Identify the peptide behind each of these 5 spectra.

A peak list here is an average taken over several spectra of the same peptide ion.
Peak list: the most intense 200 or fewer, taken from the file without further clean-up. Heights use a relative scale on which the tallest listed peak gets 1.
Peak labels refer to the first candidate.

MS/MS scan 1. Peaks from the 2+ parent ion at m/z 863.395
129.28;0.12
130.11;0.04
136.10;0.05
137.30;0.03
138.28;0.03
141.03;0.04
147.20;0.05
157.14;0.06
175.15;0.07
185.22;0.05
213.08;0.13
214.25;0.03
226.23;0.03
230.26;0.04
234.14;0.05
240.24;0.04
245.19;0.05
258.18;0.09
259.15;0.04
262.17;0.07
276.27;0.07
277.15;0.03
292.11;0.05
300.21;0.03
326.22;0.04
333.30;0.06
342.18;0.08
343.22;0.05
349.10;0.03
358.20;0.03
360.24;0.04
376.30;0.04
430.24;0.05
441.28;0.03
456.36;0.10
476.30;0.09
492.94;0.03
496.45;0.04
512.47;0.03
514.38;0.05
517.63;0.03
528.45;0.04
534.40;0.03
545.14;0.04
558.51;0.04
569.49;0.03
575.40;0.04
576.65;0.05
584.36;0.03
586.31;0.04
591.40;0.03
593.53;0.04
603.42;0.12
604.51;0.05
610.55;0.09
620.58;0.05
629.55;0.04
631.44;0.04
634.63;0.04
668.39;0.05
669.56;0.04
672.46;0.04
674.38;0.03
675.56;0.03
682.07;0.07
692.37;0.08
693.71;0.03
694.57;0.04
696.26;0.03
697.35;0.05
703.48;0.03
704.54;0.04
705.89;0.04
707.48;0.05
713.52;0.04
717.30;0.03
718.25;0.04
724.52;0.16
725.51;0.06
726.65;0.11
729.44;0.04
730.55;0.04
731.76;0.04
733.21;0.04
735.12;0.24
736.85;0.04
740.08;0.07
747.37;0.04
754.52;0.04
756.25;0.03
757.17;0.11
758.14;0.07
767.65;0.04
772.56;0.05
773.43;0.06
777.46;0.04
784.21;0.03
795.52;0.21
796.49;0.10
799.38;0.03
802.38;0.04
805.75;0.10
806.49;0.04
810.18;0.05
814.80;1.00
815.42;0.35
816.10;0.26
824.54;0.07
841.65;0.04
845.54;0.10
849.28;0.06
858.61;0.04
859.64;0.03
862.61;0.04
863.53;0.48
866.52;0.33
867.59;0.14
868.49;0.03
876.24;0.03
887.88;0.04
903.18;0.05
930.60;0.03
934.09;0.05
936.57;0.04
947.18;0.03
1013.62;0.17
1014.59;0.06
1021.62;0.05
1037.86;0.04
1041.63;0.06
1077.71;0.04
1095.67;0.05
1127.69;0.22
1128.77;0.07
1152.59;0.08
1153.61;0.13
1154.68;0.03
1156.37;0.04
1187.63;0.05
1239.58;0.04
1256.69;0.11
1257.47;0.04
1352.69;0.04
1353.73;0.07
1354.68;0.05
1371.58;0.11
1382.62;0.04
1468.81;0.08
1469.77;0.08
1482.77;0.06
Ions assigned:
175.15 → y1 +R
333.30 → y3 +AS
496.45 → y4 +Y
610.55 → y5 +N
724.52 → y6 +N
795.52 → y7 +A
866.52 → y8 +A
1013.62 → y9 +F
1127.69 → y10 +N
1256.69 → y11 +E
1371.58 → y12 +D
1468.81 → y13 +P
735.12 → y13++
258.18 → b3 +SGL
713.52 → b7
707.48 → y6-NH3
777.46 → y7-H2O
1353.73 → y12-H2O
240.24 → b3-H2O
230.26 → a3
725.51 → y6 isotope
796.49 → y7 isotope
867.59 → y8 isotope
1014.59 → y9 isotope
1128.77 → y10 isotope
1469.77 → y13 isotope
Likeliest peptide: SGLPDENFAANNYASR
ID confidence: high
Mods: none
Cleavages seen: 12 of 15

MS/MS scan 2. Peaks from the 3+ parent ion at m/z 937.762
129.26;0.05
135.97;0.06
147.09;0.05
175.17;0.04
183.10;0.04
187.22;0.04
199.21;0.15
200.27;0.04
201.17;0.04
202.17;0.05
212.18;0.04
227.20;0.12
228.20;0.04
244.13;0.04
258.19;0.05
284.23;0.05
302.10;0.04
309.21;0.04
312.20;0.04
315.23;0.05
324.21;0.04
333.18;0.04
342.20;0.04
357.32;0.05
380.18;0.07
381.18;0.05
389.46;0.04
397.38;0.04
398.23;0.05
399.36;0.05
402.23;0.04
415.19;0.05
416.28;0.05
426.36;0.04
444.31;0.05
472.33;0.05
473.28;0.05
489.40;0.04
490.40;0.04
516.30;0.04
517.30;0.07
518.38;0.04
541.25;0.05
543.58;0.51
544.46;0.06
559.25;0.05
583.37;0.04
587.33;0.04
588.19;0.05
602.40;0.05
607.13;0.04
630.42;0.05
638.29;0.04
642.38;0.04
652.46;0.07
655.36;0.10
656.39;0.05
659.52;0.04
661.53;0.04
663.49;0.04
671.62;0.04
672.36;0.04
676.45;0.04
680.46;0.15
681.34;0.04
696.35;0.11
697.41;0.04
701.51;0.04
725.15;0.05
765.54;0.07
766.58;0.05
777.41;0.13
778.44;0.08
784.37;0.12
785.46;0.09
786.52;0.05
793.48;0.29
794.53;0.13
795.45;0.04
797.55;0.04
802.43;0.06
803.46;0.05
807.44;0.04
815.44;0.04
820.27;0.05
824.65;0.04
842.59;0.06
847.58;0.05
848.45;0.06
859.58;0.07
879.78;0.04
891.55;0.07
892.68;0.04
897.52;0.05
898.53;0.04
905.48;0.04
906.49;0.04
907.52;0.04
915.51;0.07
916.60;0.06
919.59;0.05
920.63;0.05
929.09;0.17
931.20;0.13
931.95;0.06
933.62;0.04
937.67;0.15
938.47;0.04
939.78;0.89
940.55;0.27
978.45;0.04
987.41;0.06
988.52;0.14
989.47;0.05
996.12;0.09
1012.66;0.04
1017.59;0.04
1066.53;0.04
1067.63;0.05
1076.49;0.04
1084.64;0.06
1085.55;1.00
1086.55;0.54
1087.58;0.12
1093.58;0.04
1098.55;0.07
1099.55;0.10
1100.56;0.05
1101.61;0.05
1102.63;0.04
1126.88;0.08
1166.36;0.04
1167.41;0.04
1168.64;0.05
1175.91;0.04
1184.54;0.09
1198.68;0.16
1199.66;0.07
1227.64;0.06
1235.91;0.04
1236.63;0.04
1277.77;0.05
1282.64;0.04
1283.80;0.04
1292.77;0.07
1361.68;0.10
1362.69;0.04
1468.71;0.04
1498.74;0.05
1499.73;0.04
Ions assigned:
175.17 → y1 +R
333.18 → y3 +AS
680.46 → y6 +SME
777.41 → y7 +P
988.52 → y9 +PN
1085.55 → y10 +P
543.58 → y10++
1198.68 → y11 +I
1361.68 → y12 +Y
1498.74 → y13 +H
939.78 → y17++
1184.54 → y21++
258.19 → b3 +SGL
559.25 → b6 +GED
541.25 → b6-H2O
1099.55 → a11
778.44 → y7 isotope
989.47 → y9 isotope
1086.55 → y10 isotope
1199.66 → y11 isotope
1499.73 → y13 isotope
Likeliest peptide: SGLGEDTC[Carbamidomethyl]LPPAN[Deamidated]HYIPPNPSMEASR
ID confidence: fairly high
Mods: carbamidomethylation on C8 and deamidation on N13
Cleavages seen: 13 of 25

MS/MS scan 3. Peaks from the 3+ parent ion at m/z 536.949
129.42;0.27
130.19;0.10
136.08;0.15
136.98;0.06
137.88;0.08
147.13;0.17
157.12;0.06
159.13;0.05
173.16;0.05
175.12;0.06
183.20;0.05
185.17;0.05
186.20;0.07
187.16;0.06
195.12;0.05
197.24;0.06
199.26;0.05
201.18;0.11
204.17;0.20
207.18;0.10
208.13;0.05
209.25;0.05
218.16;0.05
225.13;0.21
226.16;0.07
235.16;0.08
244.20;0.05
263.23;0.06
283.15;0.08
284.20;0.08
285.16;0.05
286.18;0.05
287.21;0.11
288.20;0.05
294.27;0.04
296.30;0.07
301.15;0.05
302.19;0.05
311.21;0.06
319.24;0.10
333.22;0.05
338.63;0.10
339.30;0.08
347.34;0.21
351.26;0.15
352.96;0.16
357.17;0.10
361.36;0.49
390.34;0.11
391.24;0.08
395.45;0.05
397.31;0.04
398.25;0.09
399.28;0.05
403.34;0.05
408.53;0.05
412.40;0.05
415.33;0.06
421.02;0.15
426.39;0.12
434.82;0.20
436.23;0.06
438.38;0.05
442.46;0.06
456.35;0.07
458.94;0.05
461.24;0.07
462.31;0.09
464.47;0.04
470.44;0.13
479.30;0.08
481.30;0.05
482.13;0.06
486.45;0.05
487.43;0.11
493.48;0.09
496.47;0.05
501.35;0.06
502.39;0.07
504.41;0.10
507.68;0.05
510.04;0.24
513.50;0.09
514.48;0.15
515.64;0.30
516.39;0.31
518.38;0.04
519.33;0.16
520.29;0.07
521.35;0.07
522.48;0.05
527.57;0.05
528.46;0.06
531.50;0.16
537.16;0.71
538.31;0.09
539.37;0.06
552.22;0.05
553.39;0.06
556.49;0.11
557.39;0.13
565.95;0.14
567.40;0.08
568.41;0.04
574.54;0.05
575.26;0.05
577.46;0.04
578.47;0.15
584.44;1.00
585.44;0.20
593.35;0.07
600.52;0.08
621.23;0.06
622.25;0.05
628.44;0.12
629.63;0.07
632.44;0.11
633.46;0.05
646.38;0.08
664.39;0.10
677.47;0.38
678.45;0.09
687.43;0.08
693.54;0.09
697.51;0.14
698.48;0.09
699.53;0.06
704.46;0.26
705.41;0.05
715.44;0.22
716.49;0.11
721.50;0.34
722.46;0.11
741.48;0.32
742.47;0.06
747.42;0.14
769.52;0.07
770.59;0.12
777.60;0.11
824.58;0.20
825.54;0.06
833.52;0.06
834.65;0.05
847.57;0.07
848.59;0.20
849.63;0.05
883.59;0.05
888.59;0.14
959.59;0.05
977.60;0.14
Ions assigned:
147.13 → y1 +K
204.17 → y2 +G
351.26 → y3 +M[Oxidation]
479.30 → y4 +Q
578.47 → y5 +V
741.48 → y6 +Y
888.59 → y7 +F
513.50 → y8++ +H
244.20 → b2 +RS
470.44 → b4 +LL
584.44 → b5 +N
721.50 → b6 +H
361.36 → b6++
434.82 → b7++ +F
516.39 → b8++ +Y
565.95 → b9++ +V
462.31 → y4-NH3
339.30 → b3-H2O
567.40 → b5-NH3
136.08 → imm. Y
585.44 → b5 isotope
722.46 → b6 isotope
742.47 → y6 isotope
Likeliest peptide: RSLLNHFYVQM[Oxidation]GK
ID confidence: high
Mods: oxidation on M11
Cleavages seen: 10 of 12

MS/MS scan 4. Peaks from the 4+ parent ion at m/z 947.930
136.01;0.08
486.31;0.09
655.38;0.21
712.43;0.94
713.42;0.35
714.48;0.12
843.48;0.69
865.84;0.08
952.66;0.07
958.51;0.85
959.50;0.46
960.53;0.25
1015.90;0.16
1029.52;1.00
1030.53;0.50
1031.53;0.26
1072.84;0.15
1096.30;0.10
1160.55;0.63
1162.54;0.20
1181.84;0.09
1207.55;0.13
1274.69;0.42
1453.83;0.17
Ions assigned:
655.38 → y5
712.43 → y6 +G
843.48 → y7 +M
958.51 → y8 +D
1029.52 → y9 +A
1160.55 → y10 +M
1096.30 → y18++
486.31 → b5
1015.90 → b18++
136.01 → imm. Y
713.42 → y6 isotope
959.50 → y8 isotope
1030.53 → y9 isotope
Likeliest peptide: VADLSNADVAVDQYHRFEEDIQLMADMGMDAYR
ID confidence: fairly high
Mods: none
Cleavages seen: 9 of 32

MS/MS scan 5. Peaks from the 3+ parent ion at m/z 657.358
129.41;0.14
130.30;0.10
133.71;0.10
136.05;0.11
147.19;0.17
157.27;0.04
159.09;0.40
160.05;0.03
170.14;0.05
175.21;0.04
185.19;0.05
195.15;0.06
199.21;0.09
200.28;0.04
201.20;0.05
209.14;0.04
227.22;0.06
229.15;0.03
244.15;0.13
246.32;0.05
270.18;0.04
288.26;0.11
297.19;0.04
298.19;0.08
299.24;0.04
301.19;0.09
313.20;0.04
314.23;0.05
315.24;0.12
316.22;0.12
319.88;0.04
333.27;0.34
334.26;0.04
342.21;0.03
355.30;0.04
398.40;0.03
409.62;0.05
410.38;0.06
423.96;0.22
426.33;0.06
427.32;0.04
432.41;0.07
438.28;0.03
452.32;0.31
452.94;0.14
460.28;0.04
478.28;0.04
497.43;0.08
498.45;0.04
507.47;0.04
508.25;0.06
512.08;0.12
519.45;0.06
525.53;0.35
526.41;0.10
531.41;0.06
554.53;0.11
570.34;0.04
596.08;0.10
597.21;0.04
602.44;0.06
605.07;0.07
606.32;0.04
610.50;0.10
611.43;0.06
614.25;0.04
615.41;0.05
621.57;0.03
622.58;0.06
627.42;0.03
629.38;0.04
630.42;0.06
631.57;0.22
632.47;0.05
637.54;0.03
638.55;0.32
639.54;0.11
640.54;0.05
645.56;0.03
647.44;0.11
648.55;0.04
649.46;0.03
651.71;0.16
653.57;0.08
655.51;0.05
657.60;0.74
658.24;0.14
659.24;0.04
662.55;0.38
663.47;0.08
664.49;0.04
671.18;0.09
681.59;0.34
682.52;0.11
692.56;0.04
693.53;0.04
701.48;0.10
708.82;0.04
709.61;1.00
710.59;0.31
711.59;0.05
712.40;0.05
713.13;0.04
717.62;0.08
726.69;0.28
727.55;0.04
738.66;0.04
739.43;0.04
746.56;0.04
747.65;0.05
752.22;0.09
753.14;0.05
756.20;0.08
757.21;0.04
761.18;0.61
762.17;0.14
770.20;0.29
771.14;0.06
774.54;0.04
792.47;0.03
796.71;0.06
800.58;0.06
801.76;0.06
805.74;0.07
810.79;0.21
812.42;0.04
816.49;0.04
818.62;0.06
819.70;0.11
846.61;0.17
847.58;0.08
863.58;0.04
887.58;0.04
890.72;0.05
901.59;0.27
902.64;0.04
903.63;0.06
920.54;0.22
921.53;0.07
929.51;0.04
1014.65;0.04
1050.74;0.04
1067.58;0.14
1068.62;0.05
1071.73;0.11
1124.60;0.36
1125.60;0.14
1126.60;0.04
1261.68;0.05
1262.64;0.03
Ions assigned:
147.19 → y1 +K
333.27 → y2 +W
519.45 → y4 +SV
647.44 → y5 +Q
863.58 → y7 +TD
920.54 → y8 +G
1067.58 → y9 +F
1124.60 → y10 +G
1261.68 → y11 +H
631.57 → y11++
313.20 → b3 +RGV
426.33 → b4 +I
638.55 → b6 +VL
709.61 → b7 +A
846.61 → b8 +H
423.96 → b8++
903.63 → b9 +G
452.32 → b9++
1050.74 → b10 +F
554.53 → b11++ +G
662.55 → b13++ +TD
726.69 → b14++ +Q
770.20 → b15++ +S
819.70 → b16++ +V
315.24 → y2-H2O
629.38 → y5-H2O
630.42 → y5-NH3
692.56 → b7-NH3
596.08 → b12-H2O++
717.62 → b14-H2O++
761.18 → b15-H2O++
610.50 → a6
681.59 → a7
525.53 → b5 or y9-H2O++
651.71 → p-H2O+++
159.09 → imm. W
639.54 → b6 isotope
648.55 → y5 isotope
710.59 → b7 isotope
847.58 → b8 isotope
921.53 → y8 isotope
1068.62 → y9 isotope
1125.60 → y10 isotope
1262.64 → y11 isotope
Likeliest peptide: RGVIVLAHGFGTDQSVWK
ID confidence: high
Mods: none
Cleavages seen: 13 of 17

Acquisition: Sample organism: Zea mays. The fragmentation method was HCD. MS2 resolution: low (0.5 m/z tolerance).